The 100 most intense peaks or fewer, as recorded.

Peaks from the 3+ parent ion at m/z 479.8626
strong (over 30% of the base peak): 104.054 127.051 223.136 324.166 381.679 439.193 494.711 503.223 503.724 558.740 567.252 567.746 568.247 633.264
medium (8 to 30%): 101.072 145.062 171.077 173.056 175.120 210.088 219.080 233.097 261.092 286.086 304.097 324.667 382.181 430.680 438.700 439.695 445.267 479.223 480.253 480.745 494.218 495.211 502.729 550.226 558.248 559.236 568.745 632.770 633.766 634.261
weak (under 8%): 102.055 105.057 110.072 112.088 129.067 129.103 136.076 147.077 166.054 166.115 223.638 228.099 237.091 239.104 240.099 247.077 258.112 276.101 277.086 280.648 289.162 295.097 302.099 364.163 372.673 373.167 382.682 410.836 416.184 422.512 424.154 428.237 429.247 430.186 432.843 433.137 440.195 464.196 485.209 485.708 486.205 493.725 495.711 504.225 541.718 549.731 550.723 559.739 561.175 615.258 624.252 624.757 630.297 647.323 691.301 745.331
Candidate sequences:
#1 GDMEQN[Deamidated]DSDNRR | fairly high, 90%
#2 GDMEQ[Deamidated]NDSDNRR | very low, 10%
PTMs: deamidation on N6
Calculated monoisotopic mass: 1436.5586 Da
Share of listed intensity explained: 77%
Protein: Ras GTPase-activating protein-binding protein 2 (G3BP2, Q9UN86)
Protein's organism: Homo sapiens
Observed mass: 1436.566 Da
Interpreted peaks (top candidate):
- 567.75: y9++
- 381.68: y6++
- 503.22: y8++
- 104.05: M immonium
- 439.19: y7++
- 324.17: y5++
- 558.74: y9-H2O++
- 494.71: y8-NH3++
- 633.26: y10++
- 223.14: y3++
- 568.25: y9++ M+1
- 503.72: y8++ M+1
- 439.70: y7++ M+1
- 633.77: y10++ M+1
- 559.24: y9-H2O++ M+1
- 495.21: y8-NH3++ M+1
- 382.18: y6++ M+1
- 494.22: y8-H2O++
- 173.06: b2
- 286.09: b3-H2O
- 175.12: y1
- 233.10: int ME-CO
- 445.27: y3
- 324.67: y5++ M+1
- 145.06: a2
- 430.68: y7-NH3++
- 261.09: int ME
- 219.08: int DM-CO
- 568.75: y9++ M+2
- 101.07: Q immonium
- 304.10: b3
- 559.74: y9-H2O++ M+2
- 240.10: int EQ-H2O
- 102.06: E immonium
- 440.20: y7++ M+2
- 504.23: y8++ M+2
- 112.09: R-NH3 immonium
- 428.24: y3-NH3
- 247.08: int DM
- 630.30: y5-NH3
- 647.32: y5
- 422.51: y10+++
- 430.19: y7-H2O++
- 433.14: b4
- 372.67: y6-H2O++
- 745.33: y6-NH3
- 223.64: y3++ M+1
- 105.06: M immonium M+1
- 280.65: y4++
- 495.71: y8-NH3++ M+2
- 166.12: y2++
- 276.10: a3
- 373.17: y6-NH3++
- 258.11: int EQ
- 382.68: y6++ M+2

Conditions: The sample material stems from Homo sapiens. Sample details: material: colorectal tissue, microdissected cells (FFPE); clinical group: cancer. Proteolytic enzyme: trypsin. Method used for fragmentation: HCD.